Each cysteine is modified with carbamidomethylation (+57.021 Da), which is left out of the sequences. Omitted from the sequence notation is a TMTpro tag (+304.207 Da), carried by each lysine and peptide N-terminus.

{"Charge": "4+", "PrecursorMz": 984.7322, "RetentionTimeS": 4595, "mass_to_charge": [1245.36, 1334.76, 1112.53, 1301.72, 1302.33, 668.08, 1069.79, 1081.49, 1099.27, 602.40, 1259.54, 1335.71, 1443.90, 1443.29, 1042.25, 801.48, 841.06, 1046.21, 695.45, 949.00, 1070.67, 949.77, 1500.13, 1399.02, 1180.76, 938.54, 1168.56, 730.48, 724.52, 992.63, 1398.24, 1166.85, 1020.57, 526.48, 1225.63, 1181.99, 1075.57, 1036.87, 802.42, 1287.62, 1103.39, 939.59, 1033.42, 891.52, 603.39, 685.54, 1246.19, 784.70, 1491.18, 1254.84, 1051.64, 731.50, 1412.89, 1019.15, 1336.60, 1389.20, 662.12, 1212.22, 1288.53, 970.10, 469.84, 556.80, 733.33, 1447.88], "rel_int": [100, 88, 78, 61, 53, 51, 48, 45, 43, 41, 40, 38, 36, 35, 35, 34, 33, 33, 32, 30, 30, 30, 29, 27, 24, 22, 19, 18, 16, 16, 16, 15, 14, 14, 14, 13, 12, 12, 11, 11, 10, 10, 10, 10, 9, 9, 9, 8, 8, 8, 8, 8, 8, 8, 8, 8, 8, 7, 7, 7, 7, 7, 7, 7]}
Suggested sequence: QFN(deam)NFRPCPTITDSVGGYELPADLHAQPAMQR
Confidence in the match: 70%
Other candidates: Q(deam)FNNFRPCPTITDSVGGYELPADLHAQPAMQR, 20%; QFNN(deam)FRPCPTITDSVGGYELPADLHAQPAMQR, 5%
The site of the modification is ambiguous.
From protein: Terpene synthase (DEJ51_32240, A0A5P2DT27)
Position in protein: 314-345
Fragment assignments for the first candidate:
- b19²⁺, 1245.36
- y12, 1334.76
- b27³⁺ or b6, 1112.53
- b20²⁺, 1301.72
- y12²⁺, 668.08
- y29³⁺, 1081.49
- b17²⁺, 1099.27
- y5, 602.40
- y12 iso1, 1335.71
- b23²⁺, 1443.29
- b15²⁺, 1042.25
- y7, 801.48
- b11²⁺, 841.06
- b25³⁺, 1046.21
- b3, 695.45
- b13²⁺, 949.00
- b24²⁺, 1500.13
- b18²⁺, 1180.76
- y8, 938.54
- b29³⁺ or y31³⁺, 1168.56
- y6, 730.48
- y13²⁺, 724.52
- b14²⁺, 992.63
- y19²⁺, 1020.57
- y9²⁺, 526.48
- y7 iso1, 802.42
- y8 iso1, 939.59
- b12²⁺, 891.52
- y5 iso1, 603.39
- b8²⁺, 685.54
- b31³⁺, 1254.84
- y9, 1051.64
- y6 iso1, 731.50
- y26²⁺, 1412.89
- b30³⁺, 1212.22
- y8²⁺, 469.84
- b6²⁺, 556.80
- y13, 1447.88

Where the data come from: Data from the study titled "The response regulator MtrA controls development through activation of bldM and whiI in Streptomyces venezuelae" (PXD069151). The origin of the sample is Streptomyces venezuelae. Mycelium from 5-day agar colonies lysed (SDS, French press, boiling), methanol/chloroform precipitated, trypsin digested, TMT16plex (12 channels) labelled, pooled, high-pH reversed-phase fractionated, analysed on Orbitrap Eclipse with RTS. Sample conditions: strain: NRRL B-65442; material: mycelium from agar colonies; time: 5 days; mixed channels: wild type and mtrA deletion, each on MYM agar and R2YE agar; genome: NZ_CP018074.1. Digest: trypsin. Spectra from Orbitrap Eclipse, fragmentation method CID. Expect fragment mass errors of up to 0.5 m/z.